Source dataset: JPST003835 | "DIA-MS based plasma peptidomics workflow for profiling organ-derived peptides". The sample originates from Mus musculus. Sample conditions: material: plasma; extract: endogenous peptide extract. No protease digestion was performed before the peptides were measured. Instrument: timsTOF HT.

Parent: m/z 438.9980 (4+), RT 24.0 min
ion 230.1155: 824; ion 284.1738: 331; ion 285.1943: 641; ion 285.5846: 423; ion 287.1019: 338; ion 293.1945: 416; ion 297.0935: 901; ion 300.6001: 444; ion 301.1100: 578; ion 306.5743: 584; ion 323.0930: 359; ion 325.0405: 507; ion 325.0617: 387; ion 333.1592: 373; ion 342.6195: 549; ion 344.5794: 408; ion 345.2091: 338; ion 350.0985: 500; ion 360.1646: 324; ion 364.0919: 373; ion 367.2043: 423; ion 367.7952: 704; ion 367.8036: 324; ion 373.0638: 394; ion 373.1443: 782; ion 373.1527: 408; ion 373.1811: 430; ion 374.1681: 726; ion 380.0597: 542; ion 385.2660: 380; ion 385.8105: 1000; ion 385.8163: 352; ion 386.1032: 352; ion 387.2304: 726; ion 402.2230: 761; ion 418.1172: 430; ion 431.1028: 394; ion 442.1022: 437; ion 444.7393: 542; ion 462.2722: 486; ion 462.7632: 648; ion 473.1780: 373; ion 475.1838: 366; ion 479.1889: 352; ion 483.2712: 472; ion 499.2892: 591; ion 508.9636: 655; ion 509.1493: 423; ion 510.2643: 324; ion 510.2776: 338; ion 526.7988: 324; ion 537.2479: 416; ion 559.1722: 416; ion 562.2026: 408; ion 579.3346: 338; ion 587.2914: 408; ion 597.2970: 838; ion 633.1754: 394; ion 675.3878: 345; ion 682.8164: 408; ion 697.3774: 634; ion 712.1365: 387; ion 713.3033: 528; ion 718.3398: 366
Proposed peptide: TQSPIFVGKVVDPTHK
Certainty: 90%
Mods: none
Precursor mass error: +3.3 ppm
Explained intensity: 10%
Cleavages seen: 4 of 15
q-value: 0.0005
Annotated peaks: y2 at 284.17 | y5 at 597.30 | y8 2+ at 462.27 | b2 at 230.12 | y3-H2O at 367.20 | b5-NH3 at 510.26